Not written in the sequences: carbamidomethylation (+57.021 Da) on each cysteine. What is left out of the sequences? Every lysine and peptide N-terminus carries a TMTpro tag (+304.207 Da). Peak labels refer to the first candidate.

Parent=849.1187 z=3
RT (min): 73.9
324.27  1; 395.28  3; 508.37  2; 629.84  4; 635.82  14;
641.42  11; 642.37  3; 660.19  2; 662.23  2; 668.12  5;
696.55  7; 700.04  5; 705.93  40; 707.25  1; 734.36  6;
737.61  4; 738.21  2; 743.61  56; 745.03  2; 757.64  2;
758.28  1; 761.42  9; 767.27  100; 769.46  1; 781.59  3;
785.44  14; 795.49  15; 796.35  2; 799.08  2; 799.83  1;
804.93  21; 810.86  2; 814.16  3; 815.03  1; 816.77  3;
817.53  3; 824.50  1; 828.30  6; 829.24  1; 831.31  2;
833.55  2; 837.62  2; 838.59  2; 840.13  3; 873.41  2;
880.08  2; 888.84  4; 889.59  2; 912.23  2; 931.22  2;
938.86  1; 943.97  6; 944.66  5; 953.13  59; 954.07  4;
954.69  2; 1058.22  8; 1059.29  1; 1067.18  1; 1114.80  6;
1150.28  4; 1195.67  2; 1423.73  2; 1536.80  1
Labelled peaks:
641.42	y6
660.19	b6++
781.59	b8++ +NE
888.84	b10++ +NT
953.13	b11++ +Q
635.82	b11+++
668.12	b12+++ +P
1058.22	b13++ +L
705.93	b13+++
743.61	b14+++ +L
1150.28	b15++ +A
767.27	b15+++
804.93	b16+++ +L
880.08	b10-H2O++
943.97	b11-H2O++
761.42	b15-H2O+++ or b15-NH3+++
642.37	y6 13C
Peptide call: HEEKGENENTQPLLALD (confidence 99%)
PTMs: only the fixed ones
Precursor mass error: +1.0 ppm
Share of listed intensity explained: 71%
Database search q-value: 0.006
Protein: Clavesin-1 (Clvs1, A6JFQ6)
Residues: 338-354
Measured neutral mass: 2544.334 Da

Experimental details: In terms of species, the sample is from Rattus norvegicus. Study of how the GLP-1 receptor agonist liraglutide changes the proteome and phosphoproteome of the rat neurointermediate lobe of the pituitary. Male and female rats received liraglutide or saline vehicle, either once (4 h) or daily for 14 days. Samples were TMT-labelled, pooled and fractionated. The sample: material: neurointermediate lobe of pituitary; strain: Sprague Dawley; fraction: 12. The sample was digested using trypsin. MS2 spectra: CID, acquired on Orbitrap Fusion Lumos. Fragment m/z values are accurate only to about 0.5.